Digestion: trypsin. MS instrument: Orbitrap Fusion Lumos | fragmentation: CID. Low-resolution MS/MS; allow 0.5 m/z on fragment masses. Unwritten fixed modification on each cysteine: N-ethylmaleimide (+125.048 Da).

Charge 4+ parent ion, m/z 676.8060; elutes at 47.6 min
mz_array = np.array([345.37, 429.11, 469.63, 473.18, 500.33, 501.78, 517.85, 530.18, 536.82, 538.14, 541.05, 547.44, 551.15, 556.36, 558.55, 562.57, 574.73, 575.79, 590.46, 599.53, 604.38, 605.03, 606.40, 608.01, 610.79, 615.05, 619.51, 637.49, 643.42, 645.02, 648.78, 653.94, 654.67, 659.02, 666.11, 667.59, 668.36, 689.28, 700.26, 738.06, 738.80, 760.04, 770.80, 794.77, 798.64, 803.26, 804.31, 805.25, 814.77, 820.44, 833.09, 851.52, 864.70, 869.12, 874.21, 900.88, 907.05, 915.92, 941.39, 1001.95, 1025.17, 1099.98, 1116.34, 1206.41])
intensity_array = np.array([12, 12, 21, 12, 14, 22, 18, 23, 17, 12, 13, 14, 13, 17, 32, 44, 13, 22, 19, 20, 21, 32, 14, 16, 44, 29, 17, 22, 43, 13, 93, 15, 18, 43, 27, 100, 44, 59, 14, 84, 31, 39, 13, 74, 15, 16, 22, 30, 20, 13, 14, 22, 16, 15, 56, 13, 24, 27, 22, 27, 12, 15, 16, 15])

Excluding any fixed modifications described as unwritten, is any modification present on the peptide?
No modifications to list.

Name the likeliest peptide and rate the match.
DIHHYGNTPYYNLNQNASEYYK
Certainty: high, 99%
Other possibilities: none

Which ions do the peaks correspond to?
b8^2 at 469.63 | y3 at 473.18 | y8^2 at 501.78 | y9^2 at 558.55 | b10^2 at 599.53 | b5 at 666.11 | y5 at 689.28 | b12^2 at 738.06 | y6 at 760.04 | b13^2 at 794.77 | y7 at 874.21 | b15^2 at 915.92 | y9 or b19^2 at 1116.34

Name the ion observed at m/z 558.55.
m/z 558.55 is identified as y9^2, representing the last 9 residues (NQNASEYYK), charge 2+.

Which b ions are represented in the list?
b5, b8, b10, b12, b13 and b15.

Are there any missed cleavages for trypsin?
The peptide contains none.

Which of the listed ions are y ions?
y3, y5, y6, y7, y8 and y9.